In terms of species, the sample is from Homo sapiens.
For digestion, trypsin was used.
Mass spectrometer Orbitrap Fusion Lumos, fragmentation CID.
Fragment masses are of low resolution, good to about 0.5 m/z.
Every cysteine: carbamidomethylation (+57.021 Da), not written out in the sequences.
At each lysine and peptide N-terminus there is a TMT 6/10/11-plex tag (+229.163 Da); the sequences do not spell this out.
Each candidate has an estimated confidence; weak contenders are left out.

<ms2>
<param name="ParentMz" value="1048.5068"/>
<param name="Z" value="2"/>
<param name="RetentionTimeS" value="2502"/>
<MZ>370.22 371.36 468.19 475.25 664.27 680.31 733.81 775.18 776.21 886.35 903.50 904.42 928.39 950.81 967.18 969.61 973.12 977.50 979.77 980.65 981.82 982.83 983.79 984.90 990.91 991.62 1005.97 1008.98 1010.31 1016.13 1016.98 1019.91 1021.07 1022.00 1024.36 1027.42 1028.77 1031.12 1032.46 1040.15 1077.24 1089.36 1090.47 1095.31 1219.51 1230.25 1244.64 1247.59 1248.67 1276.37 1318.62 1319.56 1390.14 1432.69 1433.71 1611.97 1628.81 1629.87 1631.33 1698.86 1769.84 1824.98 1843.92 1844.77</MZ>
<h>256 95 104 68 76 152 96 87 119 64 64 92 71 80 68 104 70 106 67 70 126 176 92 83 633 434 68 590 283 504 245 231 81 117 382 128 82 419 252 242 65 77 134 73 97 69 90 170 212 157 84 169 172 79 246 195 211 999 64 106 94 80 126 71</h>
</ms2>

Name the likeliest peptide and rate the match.
AS[Phospho]PVNASASVQNWSVNR, probability 99%

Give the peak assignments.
{"370.22": "b2-H3PO4 or y3-H2O", "468.19": "b2", "475.25": "y4", "664.27": "b4", "680.31": "b5-H3PO4", "775.18": "y6", "886.35": "y7-NH3", "903.50": "y7", "1089.36": "y9", "1247.59": "y11", "1318.62": "y12", "1432.69": "y13", "1628.81": "y15"}

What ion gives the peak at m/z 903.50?
Ion y7 is the peak at m/z 903.50: the last 7 residues (QNWSVNR), charge 1+.

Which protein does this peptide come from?
Ubiquitin carboxyl-terminal hydrolase 42 (USP42, Q9H9J4), residues 493 to 509.

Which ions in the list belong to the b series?
b2 and b4.